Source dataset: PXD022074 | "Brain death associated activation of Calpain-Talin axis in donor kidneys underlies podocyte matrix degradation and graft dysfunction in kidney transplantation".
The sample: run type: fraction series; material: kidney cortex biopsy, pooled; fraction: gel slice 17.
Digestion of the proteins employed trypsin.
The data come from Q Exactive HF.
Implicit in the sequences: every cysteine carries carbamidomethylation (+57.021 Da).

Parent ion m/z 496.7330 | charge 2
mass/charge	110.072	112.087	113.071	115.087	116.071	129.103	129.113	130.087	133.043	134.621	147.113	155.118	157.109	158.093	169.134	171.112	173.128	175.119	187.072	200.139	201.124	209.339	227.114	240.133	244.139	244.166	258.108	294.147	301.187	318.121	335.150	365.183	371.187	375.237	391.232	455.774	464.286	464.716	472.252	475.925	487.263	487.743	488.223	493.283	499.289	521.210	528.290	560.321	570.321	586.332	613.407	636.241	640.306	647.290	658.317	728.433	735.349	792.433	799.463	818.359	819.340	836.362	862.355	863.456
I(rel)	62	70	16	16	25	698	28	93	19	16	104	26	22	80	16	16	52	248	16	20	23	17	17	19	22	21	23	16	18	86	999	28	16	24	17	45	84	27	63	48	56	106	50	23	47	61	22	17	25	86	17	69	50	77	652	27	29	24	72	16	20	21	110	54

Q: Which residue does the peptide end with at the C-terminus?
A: The residue is arginine (R).

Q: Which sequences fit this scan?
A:
  ISRDADCR	very strong

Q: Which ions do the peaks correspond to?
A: 175.119 is y1 | 335.150 is y2 | 521.210 is y4 | 636.241 is y5 | 201.124 is b2 | 472.252 is b4 | 658.317 is b6 | 157.109 is y1-H2O | 158.093 is y1-NH3 | 318.121 is y2-NH3 | 862.355 is y7-NH3 | 640.306 is b6-H2O | 173.128 is a2 | 488.223 is parent-NH3²⁺ | 187.072 is internal DA | 244.139 is internal SR | 112.087 is R-NH3 immonium | 129.113 is R immonium | 133.043 is C(cam) immonium

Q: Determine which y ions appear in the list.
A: y1, y2, y4 and y5.

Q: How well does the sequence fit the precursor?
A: A theoretical m/z of 496.7325 puts the error at +0.9 ppm.

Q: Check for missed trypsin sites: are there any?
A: The missed-cleavage count is 1, with no cut after R3.